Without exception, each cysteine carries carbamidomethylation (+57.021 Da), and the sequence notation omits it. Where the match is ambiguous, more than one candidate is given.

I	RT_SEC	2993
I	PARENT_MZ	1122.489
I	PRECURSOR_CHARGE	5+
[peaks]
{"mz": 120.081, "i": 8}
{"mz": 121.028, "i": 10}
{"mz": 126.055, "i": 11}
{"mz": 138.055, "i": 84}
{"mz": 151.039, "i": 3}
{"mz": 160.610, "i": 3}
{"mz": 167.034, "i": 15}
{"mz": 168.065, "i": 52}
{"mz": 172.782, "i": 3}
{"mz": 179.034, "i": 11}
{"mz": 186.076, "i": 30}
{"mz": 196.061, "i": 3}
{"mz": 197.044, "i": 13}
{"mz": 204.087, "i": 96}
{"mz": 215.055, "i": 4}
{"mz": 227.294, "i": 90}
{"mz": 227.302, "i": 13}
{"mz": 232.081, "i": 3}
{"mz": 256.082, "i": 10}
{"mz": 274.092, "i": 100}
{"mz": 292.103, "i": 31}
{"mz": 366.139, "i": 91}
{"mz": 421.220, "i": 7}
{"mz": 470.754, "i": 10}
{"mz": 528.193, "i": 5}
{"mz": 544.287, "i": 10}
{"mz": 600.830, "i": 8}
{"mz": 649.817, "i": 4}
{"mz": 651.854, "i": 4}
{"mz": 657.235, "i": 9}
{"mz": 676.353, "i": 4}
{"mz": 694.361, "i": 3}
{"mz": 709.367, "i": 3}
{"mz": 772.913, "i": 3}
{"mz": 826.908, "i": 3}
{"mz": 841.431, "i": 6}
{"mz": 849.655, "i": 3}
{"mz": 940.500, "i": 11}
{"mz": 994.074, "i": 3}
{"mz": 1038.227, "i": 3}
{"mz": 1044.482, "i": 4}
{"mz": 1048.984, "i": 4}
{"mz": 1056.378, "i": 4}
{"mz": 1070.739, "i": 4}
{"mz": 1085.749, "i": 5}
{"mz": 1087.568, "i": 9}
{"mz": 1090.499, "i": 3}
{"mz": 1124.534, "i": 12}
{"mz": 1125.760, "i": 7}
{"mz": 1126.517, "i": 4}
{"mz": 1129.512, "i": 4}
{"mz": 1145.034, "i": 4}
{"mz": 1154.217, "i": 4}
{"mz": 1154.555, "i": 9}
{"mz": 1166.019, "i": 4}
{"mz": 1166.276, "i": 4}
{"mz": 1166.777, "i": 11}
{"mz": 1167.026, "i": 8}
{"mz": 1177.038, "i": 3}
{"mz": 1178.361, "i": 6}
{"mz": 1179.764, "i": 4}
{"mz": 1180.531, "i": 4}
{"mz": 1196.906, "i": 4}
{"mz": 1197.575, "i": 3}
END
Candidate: RHAELSFVFLTDGVTGNDSLHESAHSM(ox)RK plus an N-glycan near 2351 Da; its composition is open - 90%
Interpreted peaks:
m/z 649.817: y11^2
m/z 694.361: b6
m/z 841.431: b7
m/z 421.220: b7^2
m/z 940.500: b8
m/z 470.754: b8^2
m/z 1087.568: b9
m/z 544.287: b9^2
m/z 600.830: b10^2
m/z 676.353: b6-H2O
m/z 138.055: oxonium HexNAc fragment
m/z 168.065: oxonium HexNAc-2H2O
m/z 186.076: oxonium HexNAc-H2O
m/z 204.087: oxonium HexNAc
m/z 366.139: oxonium HexHexNAc
m/z 528.193: oxonium Hex2HexNAc
m/z 1038.227: Y5^4
m/z 1154.217: Y1^3
m/z 120.081: imm F
m/z 1154.555: Y1^3 M+1

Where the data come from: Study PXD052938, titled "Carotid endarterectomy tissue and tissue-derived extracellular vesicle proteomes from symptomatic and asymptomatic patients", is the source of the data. The sample derives from Homo sapiens. For digestion, trypsin was used. These are HCD spectra acquired on Orbitrap Exploris 480.